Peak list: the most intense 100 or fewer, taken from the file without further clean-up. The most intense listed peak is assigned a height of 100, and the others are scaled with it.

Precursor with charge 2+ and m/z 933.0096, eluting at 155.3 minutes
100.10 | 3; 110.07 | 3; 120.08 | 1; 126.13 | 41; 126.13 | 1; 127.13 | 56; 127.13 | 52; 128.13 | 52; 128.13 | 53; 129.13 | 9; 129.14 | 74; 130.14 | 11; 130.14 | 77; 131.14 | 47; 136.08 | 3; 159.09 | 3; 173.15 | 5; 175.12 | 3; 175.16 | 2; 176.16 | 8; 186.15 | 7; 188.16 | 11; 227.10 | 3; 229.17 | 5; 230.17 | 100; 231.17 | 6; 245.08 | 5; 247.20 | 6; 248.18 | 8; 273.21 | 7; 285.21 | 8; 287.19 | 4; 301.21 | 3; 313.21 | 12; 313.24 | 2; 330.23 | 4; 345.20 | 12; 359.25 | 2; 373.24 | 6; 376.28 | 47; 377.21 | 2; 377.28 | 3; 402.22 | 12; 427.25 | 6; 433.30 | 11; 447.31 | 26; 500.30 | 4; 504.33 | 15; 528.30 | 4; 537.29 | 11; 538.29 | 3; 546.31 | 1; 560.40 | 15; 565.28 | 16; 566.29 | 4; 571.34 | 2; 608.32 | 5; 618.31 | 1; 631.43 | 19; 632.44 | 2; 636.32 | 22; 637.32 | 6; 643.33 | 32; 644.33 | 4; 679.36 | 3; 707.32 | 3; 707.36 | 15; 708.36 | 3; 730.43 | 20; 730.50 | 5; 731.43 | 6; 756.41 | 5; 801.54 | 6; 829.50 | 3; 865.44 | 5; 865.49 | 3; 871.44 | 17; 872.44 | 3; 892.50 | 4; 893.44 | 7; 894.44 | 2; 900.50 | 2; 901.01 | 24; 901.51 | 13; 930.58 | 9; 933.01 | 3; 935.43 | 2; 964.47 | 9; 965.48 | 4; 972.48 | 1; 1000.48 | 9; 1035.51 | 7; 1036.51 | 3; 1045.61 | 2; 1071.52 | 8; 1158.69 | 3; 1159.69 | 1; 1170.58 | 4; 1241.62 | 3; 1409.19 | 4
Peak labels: 376.28 (y1 +K[TMT6plex]) | 447.31 (y2 +A) | 560.40 (y3 +L) | 631.43 (y4 +A) | 730.50 (y5 +V) | 801.54 (y6 +A) | 930.58 (y7 +E) | 1045.61 (y8 +D) | 1158.69 (y9 +L) | 377.21 (b1 +[TMT6plex]-M[Oxidation]) | 707.32 (b4 +NTD) | 935.43 (b6 +LD) | 359.25 (y1-NH3) | 571.34 (y9-NH3 2+) | 427.25 (b2-CH4SO) | 528.30 (b3-CH4SO) | 643.33 (b4-CH4SO) | 756.41 (b5-CH4SO) | 871.44 (b6-CH4SO) | 1000.48 (b7-CH4SO) | 1071.52 (b8-CH4SO) | 1170.58 (b9-CH4SO) | 1241.62 (b10-CH4SO) | 901.01 (p-CH4SO 2+) | 933.01 (p 2+) | 230.17 (cleaved tag) | 126.13 (reporter) | 126.13 (reporter) | 127.13 (reporter) | 127.13 (reporter) | 128.13 (reporter) | 128.13 (reporter) | 129.13 (reporter) | 129.14 (reporter) | 130.14 (reporter) | 130.14 (reporter) | 131.14 (reporter) | 231.17 (cleaved tag 13C) | 377.28 (y1 13C) | 632.44 (y4 13C) | 644.33 (b4-CH4SO 13C) | 872.44 (b6-CH4SO 13C) | 901.51 (p-CH4SO 2+ 13C) | 1159.69 (y9 13C)
Peptide matches:
1. [TMT6plex]-M[Oxidation]NTDLDEAVALAK[TMT6plex] | 99%
Chemical formula: C74[13C]8H139N17[15N]2O27S
Monoisotopic mass: 1864.0018 Da
Mass error: +1.5 ppm
Explained intensity: 71%
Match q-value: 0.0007
Protein match: Triosephosphate isomerase (TIM, R1CNI7)
Location: 13-25
Protein's organism: Emiliania huxleyi
Precursor neutral mass: 1864.005 Da
Order not shown by the fragments: N2-D4
Apparently also in the isolation window: [TMT6plex]-DGYAAWAAVPEAGK[TMT6plex], 2+, precursor 932.51. Ions: 402.22 (b2) | 433.30 (y2) | 504.33 (y3) | 565.28 (b3) | 636.32 (b4) | 707.36 (b5) | 730.43 (y5) | 829.50 (y6) | 893.44 (b6) | 964.47 (b7) | 1035.51 (b8)

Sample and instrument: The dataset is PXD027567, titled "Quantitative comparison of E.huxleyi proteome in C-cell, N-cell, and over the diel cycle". The specimen is from Emiliania huxleyi. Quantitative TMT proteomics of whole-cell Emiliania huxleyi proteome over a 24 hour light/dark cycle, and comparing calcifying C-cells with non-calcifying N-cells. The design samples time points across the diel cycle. Digestion enzyme: trypsin. Fragmentation: HCD; instrument: Q Exactive HF.